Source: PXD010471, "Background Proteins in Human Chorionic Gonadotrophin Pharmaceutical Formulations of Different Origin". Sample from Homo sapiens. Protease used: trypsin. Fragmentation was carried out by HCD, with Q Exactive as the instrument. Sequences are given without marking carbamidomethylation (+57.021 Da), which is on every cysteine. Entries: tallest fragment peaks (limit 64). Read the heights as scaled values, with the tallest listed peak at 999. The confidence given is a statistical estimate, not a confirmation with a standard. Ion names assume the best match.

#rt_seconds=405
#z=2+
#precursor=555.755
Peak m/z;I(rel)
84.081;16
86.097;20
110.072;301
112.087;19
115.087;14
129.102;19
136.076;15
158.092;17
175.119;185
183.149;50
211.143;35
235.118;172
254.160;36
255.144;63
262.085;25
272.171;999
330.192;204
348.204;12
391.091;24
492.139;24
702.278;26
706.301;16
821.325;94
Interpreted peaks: {"175.119": "y1+", "272.171": "y2+", "235.118": "b2+", "348.204": "b3+", "158.092": "y1-NH3+", "254.160": "y2-H2O+", "255.144": "y2-NH3+", "330.192": "b3-H2O+", "706.301": "b6-H2O+", "821.325": "b7-H2O+", "183.149": "internal-PL-CO", "211.143": "internal-PL", "262.085": "internal-TC", "391.091": "internal-CDD", "492.139": "internal-TCDD", "702.278": "internal-PLTCDD", "86.097": "imm(L/I)", "110.072": "imm(H)", "112.087": "imm(R-NH3)"}
Candidate peptides: {"HPLTCDDPR": "98%"}
Formula: C45H71N15O16S
Theoretical neutral mass: 1109.4924 Da
Intensity explained: 97%
Cleavage: one end was not made by the enzyme
Residues the ladder does not order: H1-P2, T4-D7